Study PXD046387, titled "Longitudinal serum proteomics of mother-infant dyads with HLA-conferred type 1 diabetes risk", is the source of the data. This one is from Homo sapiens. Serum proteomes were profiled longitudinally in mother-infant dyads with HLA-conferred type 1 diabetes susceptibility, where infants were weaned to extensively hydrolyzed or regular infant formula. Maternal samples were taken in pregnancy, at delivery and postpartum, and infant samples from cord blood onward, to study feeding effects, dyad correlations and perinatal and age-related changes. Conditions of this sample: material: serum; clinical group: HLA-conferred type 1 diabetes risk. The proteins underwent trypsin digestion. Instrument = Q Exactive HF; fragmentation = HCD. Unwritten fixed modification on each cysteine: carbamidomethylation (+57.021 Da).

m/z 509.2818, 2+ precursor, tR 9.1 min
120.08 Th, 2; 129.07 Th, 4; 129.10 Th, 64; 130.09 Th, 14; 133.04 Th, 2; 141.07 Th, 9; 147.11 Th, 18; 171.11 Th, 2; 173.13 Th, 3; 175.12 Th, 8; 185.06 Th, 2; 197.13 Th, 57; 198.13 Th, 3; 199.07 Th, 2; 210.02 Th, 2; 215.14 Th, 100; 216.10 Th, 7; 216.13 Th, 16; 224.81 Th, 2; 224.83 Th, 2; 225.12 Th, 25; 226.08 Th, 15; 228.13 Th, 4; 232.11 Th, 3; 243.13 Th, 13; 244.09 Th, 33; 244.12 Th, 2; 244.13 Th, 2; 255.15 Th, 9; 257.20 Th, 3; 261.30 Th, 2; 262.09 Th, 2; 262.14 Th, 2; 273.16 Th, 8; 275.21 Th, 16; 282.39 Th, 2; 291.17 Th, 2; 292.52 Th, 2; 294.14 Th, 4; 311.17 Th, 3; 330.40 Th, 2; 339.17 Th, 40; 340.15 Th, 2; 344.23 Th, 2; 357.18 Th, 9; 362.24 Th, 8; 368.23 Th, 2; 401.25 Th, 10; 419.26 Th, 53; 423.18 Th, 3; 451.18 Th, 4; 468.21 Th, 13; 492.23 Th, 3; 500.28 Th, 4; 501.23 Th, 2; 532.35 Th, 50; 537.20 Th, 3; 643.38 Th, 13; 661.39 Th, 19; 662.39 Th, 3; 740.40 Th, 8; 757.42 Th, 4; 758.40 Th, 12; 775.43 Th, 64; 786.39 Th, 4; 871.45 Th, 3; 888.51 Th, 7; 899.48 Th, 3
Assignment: ELNELGSKK, probability 99%
PTMs: none
Monoisotopic mass: 1016.5502 Da
Precursor mass error: -1.2 ppm
Share of listed intensity explained: 80%
Bond coverage: 8 of 8
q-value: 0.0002
Residues whose order the peaks leave open: none
Peak annotations: y1 at 147.11; y2 at 275.21; y3 at 362.24; y4 at 419.26; y5 at 532.35; y6 at 661.39; y7 at 775.43; y8 at 888.51; b2 at 243.13; b3 at 357.18; b8 at 871.45; y1-H2O at 129.10; y1-NH3 at 130.09; y2-H2O at 257.20; y3-H2O at 344.23; y4-H2O at 401.25; y6-H2O at 643.38; y7-H2O at 757.42; y7-NH3 at 758.40; b2-H2O at 225.12; b3-H2O at 339.17; b3-NH3 at 340.15; b4-H2O at 468.21; a2 at 215.14; p-H2O²⁺ at 500.28; internal LG at 171.11; internal NE-CO at 216.10; internal SK at 216.13; internal NE-H2O at 226.08; internal LN at 228.13; internal NE at 244.09; internal GSK-H2O at 255.15; internal GSK at 273.16